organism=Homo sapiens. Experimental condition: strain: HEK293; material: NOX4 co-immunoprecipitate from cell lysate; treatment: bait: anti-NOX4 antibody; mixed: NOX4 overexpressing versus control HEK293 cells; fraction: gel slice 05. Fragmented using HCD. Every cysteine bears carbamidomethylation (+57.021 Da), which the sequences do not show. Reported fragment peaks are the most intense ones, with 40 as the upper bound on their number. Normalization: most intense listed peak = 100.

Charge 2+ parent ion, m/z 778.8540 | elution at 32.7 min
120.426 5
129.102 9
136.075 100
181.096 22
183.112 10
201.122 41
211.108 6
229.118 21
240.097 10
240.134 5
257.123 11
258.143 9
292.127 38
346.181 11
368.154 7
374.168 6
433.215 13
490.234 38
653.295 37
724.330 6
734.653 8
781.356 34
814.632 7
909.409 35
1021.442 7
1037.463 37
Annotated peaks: 346.181 [y4]; 433.215 [y5 +S]; 490.234 [y6 +G]; 653.295 [y7 +Y]; 781.356 [y8 +Q]; 909.409 [y9 +Q]; 1037.463 [y10 +Q]; 229.118 [b2 +EV]; 211.108 [b2-H2O]; 374.168 [b3-H2O]; 201.122 [a2]; 257.123 [internal QQ]; 292.127 [internal YQ]; 136.075 [immonium Y]
Rank 1: EVYQQQQYGSGGRG
Estimated confidence: secure
Mods: none | Formula: C65H97N21O24 | Intensity explained: 80% | Bond coverage: 8 of 13 | Species: Homo sapiens | Residues the ladder does not order: E1-V2, Y3-Q4, G11-G14